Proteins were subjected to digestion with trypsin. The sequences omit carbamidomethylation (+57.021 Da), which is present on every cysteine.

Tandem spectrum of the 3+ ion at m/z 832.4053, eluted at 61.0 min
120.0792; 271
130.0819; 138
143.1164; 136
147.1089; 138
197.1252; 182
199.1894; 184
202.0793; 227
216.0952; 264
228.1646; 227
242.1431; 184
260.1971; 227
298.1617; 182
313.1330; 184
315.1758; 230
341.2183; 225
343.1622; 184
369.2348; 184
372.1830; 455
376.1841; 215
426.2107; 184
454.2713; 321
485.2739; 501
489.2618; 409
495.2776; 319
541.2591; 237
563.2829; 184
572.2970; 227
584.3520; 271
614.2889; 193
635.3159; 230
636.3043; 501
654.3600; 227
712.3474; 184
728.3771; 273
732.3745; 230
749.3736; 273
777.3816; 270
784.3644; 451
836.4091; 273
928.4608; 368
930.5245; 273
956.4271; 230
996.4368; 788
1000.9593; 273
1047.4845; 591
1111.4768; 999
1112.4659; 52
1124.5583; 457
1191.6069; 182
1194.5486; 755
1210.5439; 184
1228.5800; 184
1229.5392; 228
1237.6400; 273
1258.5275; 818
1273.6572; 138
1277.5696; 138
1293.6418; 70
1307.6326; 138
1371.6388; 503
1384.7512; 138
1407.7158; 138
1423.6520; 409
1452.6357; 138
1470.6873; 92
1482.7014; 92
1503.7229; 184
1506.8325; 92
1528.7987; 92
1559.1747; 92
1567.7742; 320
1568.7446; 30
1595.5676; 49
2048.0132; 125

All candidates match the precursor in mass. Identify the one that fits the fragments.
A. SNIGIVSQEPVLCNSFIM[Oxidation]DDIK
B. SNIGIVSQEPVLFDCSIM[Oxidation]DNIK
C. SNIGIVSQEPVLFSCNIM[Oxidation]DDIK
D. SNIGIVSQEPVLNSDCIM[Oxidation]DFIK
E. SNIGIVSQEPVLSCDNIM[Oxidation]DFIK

Which one? B, SNIGIVSQEPVLFDCSIM[Oxidation]DNIK.

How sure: 99%
Peaks accounted for: 1111.4768 [y9]; 1258.5275 [y10]; 996.4368 [y8]; 1194.5486 [y10-CH4SO]; 1371.6388 [y11]; 636.3043 [y5]; 485.2739 [b5]; 1124.5583 [b11]; 372.1830 [b4]; 784.3644 [y13 2+]; 489.2618 [y4]; 928.4608 [b9]; 1567.7742 [y13]; 749.3736 [y6]; 836.4091 [y7]; 1237.6400 [b12]; 120.0792 [F immonium]; 584.3520 [b6]; 216.0952 [internal SQ]; 315.1758 [b3]; 956.4271 [y16 2+]; 732.3745 [y6-NH3]; 202.0793 [b2]; 260.1971 [y2]; 572.2970 [y5-CH4SO]; 654.3600 [b7-NH3]; 376.1841 [internal LFD]; 343.1622 [internal DNI]; 1503.7229 [y13-CH4SO]; 197.1252 [internal PV]; 130.0819 [y1-NH3]; 147.1089 [y1]; 1307.6326 [y11-CH4SO]; 1384.7512 [b13]; 1452.6357 [y12-H2O]; 1470.6873 [y12]; 1482.7014 [b14-NH3]; 1112.4659 [y9 isotope]